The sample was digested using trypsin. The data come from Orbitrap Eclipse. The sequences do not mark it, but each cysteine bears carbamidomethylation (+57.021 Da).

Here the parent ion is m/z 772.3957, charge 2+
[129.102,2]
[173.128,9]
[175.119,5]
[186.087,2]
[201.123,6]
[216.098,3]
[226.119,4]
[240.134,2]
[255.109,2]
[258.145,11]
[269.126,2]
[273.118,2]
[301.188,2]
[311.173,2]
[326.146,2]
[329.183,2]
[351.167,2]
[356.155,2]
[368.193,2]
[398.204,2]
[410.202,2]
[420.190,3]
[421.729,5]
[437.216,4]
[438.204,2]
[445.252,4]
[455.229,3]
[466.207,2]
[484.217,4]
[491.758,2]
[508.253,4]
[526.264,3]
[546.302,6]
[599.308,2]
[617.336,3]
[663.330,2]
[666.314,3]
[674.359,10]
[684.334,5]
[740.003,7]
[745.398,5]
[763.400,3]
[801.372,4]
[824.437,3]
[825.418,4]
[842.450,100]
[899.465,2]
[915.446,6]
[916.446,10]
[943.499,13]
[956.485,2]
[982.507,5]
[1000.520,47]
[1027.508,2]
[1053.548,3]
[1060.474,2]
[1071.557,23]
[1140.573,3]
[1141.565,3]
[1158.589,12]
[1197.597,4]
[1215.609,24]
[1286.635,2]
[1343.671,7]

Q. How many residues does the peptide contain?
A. Length: 19 residues.

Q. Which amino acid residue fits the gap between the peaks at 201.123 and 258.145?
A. Difference 57.022, in line with glycine (G) (residue mass 57.021).

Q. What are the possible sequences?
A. SLGAGSAGTPAGATGAAAR (almost certain, 99%)

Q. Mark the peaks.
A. a(2)+ 173.128, y(1)+ 175.119, int GAG 186.087, b(2)+ 201.123, int AGS 216.098, int PAG 226.119, b(3)-H2O+ 240.134, b(3)+ 258.145, int GAGS 273.118, a(4)+ 301.188, b(4)-H2O+ 311.173, b(4)+ 329.183, b(5)-H2O+ 368.193, int PAGAT 398.204, y(10)++ 421.729, y(5)+ 445.252, b(6)-H2O+ 455.229, y(12)-H2O++ 491.758, b(7)-H2O+ 526.264, y(6)+ 546.302, y(15)-H2O++ 599.308, y(7)+ 617.336, y(17)-H2O++ 663.330, y(8)+ 674.359, b(9)-H2O+ 684.334, y(9)+ 745.398, y(10)-H2O+ 824.437, y(10)-NH3+ 825.418, y(10)+ 842.450, y(11)+ 943.499, y(12)-H2O+ 982.507, y(12)+ 1000.520, y(13)-H2O+ 1053.548, y(13)+ 1071.557, y(14)-H2O+ 1140.573, y(14)-NH3+ 1141.565, y(14)+ 1158.589, y(15)-H2O+ 1197.597, y(15)+ 1215.609, y(16)+ 1286.635, y(17)+ 1343.671

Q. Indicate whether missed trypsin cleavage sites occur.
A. There are none.

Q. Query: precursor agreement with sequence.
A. +1.2 ppm, based on a calculated m/z of 772.3948.

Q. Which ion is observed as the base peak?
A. The peak at m/z 842.450 is assigned to y(10)+, which represents the last 10 residues (PAGATGAAAR), charge 1+.

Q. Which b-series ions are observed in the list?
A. b2, b3 and b4.